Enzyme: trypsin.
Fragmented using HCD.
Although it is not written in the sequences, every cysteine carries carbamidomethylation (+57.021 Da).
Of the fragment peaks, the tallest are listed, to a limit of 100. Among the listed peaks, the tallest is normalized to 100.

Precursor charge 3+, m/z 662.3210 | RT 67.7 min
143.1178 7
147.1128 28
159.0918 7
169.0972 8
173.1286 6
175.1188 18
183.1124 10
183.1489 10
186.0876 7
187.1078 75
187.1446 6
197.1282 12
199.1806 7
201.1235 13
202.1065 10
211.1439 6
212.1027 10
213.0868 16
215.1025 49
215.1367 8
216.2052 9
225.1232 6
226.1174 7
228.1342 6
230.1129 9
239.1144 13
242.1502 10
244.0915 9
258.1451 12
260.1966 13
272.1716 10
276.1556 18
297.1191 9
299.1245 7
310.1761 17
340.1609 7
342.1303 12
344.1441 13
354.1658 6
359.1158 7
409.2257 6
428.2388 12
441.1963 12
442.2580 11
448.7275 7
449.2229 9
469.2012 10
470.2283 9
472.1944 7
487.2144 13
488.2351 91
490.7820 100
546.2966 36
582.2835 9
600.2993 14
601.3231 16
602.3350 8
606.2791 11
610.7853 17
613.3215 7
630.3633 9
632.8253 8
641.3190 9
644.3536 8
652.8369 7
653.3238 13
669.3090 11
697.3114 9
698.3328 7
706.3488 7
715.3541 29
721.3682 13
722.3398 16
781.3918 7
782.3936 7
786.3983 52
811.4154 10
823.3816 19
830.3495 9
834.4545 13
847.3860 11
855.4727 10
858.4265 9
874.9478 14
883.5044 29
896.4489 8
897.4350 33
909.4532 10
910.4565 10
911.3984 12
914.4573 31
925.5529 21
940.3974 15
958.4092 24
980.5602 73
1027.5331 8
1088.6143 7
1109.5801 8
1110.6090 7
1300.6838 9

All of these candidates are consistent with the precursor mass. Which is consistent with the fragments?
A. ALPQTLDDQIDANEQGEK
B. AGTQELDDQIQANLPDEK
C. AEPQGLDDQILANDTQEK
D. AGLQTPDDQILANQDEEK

Choice B (AGTQELDDQIQANLPDEK). Number of matched b and y ions: 2 for A, 13 for B, 2 for C and 3 for D.

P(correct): 0.99
What each peak is: [(147.1128, "y1"), (276.1556, "y2"), (488.2351, "y4"), (601.3231, "y5"), (715.3541, "y6"), (786.3983, "y7"), (914.4573, "y8"), (1027.5331, "y9"), (230.1129, "b3"), (487.2144, "b5"), (600.2993, "b6"), (830.3495, "b8"), (958.4092, "b9"), (258.1451, "y2-H2O"), (470.2283, "y4-H2O"), (698.3328, "y6-NH3"), (896.4489, "y8-H2O"), (897.4350, "y8-NH3"), (448.7275, "y8-H2O++"), (449.2229, "y8-NH3++"), (212.1027, "b3-H2O"), (340.1609, "b4-H2O"), (469.2012, "b5-H2O"), (582.2835, "b6-H2O"), (697.3114, "b7-H2O"), (940.3974, "b9-H2O"), (342.1303, "int. PDE"), (344.1441, "int. LDD")]